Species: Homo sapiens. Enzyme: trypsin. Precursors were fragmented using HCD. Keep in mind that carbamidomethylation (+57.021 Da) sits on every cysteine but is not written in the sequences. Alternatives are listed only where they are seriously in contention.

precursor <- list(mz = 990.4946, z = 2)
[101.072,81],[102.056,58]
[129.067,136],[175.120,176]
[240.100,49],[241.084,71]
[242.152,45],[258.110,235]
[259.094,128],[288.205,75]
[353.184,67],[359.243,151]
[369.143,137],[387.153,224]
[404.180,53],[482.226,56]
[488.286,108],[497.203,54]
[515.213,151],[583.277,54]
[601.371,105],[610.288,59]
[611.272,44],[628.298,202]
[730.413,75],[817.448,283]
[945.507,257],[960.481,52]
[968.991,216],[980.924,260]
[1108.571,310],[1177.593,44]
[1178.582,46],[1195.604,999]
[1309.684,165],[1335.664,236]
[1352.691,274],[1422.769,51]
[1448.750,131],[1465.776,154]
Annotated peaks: y1 175.120 | y2 288.205 | y3 359.243 | y4 488.286 | y5 601.371 | y6 730.413 | y7 817.448 | y8 945.507 | y9 1108.571 | y10 1195.604 | y11 1352.691 | y12 1465.776 | b2 129.067 | b3 258.110 | b4 387.153 | b5 515.213 | b6 628.298 | y10-18 1177.593 | y10-17 1178.582 | y11-17 1335.664 | y12-17 1448.750 | b3-18 240.100 | b4-18 369.143 | b5-18 497.203 | b6-18 610.288 | b6-17 611.272 | a2 101.072 | EE-18 internal 241.084 | QL internal 242.152 | EE internal 259.094 | imm(E) 102.056
Rank 1: GAEEQLR[+0.9840]SYQSELEALR (99%)
Modified residues: citrullination on R7; Elemental formula: C83H134N24O32; Calculated monoisotopic mass: 1978.9596 Da; Bond coverage: 15 of 16; From protein: Periplakin (PPL, O60437); Taxon: Homo sapiens; Measured neutral mass: 1978.975 Da; Residues the ladder does not order: G1-A2